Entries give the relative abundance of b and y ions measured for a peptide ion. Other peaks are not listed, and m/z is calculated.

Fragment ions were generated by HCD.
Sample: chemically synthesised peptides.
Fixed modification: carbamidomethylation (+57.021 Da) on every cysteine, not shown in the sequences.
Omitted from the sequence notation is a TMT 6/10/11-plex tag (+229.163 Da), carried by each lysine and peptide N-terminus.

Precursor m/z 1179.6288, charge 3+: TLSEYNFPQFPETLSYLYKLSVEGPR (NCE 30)
175.12	70	y1
272.17	30	y2
329.19	440	y3
331.22	130	b1
444.30	150	b2
458.24	50	y4
531.33	130	b3
639.37	60	y9++
644.34	130	y6
660.38	310	b4
757.42	120	y7
777.45	40	y11++
820.96	60	y12++
823.44	270	b5
928.03	60	y14++
937.48	500	b6
1041.08	290	y16++
1084.55	999	b7
1227.17	300	y19++
1277.74	120	y9
1300.70	80	y20++
1309.66	160	b9
1456.73	190	b10
1553.89	50	y11
1604.85	80	b23++
1640.92	90	y12

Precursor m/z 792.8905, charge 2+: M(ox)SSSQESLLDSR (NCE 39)
175.12	200	y1
262.15	999	y2
377.18	30	y3
490.26	20	y4
551.27	10	b3
603.35	30	y5
638.30	10	b4
690.38	80	y6
766.36	10	b5
819.42	10	y7
1034.51	30	y9
1121.54	80	y10
1208.58	50	y11

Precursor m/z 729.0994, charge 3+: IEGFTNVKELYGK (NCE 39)
343.25	789	b1
376.28	370	y1
433.30	999	y2
472.30	749	b2
529.32	300	b3
596.36	919	y3
598.38	380	y6++
647.91	220	y7++
674.41	470	b8++
676.39	310	b4
704.93	190	y8++
709.44	659	y4
738.93	869	b9++
755.46	220	y9++
777.43	210	b5
795.47	390	b10++
828.99	50	y10++
838.49	490	y5
857.50	410	y11++
877.00	190	b11++
891.48	390	b6
905.51	70	b12++
922.02	539	y12++
990.55	180	b7
1195.75	120	y6

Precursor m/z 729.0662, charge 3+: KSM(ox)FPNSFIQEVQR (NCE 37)
175.12	500	y1
294.22	100	b1++
303.18	100	y2
330.18	10	y5++
337.73	200	b2++
386.72	20	y6++
402.25	350	y3
411.25	340	b3++
484.79	260	b4++
531.29	190	y4
533.31	30	b5++
590.33	160	b6++
609.32	120	y10++
633.85	220	b7++
659.35	509	y5
674.46	80	b2
682.85	20	y11++
707.38	609	b8++
763.93	170	b9++
772.43	450	y6
821.50	60	b3
827.96	90	b10++
892.48	120	b11++
919.50	330	y7
942.01	30	b12++
968.56	110	b4
1006.04	50	b13++
1006.53	450	y8
1120.57	340	y9
1179.66	20	b6
1217.63	999	y10
1364.70	160	y11
1598.76	20	y13

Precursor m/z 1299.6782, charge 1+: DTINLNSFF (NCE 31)
345.20	190	b1
446.24	410	b2
559.33	390	b3
673.37	999	b4
786.46	500	b5
900.50	470	b6
987.53	300	b7
1134.60	120	b8